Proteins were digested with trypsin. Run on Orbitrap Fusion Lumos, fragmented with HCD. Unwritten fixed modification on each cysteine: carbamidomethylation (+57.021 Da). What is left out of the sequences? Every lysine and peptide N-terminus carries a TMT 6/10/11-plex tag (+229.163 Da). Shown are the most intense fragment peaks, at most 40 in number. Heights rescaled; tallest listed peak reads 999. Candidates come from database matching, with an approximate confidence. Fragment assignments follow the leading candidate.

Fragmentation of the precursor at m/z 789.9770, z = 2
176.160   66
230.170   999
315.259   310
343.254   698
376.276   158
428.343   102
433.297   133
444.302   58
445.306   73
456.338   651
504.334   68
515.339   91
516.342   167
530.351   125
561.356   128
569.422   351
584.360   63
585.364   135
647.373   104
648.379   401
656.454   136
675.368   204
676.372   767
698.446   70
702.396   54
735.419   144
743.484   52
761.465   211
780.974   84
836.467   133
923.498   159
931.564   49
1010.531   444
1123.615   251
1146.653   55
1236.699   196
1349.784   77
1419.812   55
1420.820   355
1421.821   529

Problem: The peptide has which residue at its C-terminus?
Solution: K, lysine.

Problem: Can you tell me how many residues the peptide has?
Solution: 12 residues.

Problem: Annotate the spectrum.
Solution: y1+ (376.28), y2+ (433.30), y3+ (504.33), y4+ (561.36), y6+ (735.42), y7+ (836.47), y8+ (923.50), y9+ (1010.53), y10+ (1123.62), y11+ (1236.70), b1+ (343.25), b2+ (456.34), b3+ (569.42), b4+ (656.45), b5+ (743.48), b7+ (931.56), b10+ (1146.65), a1+ (315.26), a2+ (428.34), precursor-H2O++ (780.97), cleaved tag (230.17)

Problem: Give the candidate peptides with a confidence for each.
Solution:
#1 LLISSTSSGAGK (99%)

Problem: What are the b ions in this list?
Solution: b1, b2, b3, b4, b5, b7 and b10.